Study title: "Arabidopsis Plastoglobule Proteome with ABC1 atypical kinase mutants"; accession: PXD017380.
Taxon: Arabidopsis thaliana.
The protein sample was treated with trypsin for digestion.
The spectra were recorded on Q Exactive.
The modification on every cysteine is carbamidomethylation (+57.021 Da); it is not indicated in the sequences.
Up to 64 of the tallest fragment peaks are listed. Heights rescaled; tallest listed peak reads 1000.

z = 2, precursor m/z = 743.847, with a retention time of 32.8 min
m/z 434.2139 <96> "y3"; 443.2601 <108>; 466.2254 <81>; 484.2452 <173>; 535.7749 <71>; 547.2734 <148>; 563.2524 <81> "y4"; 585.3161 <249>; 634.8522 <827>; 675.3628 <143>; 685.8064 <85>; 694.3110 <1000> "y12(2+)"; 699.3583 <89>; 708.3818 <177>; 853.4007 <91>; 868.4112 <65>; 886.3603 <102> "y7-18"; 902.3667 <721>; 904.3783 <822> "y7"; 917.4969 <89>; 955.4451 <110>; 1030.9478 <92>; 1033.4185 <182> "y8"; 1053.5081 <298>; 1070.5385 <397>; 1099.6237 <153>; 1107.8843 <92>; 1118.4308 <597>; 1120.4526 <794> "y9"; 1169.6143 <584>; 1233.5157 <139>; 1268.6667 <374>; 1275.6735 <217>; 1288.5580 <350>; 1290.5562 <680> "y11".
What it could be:
1. VPGLSEPDEEGW(+15.99)R 0.70
Precursor neutral mass: 1485.679 Da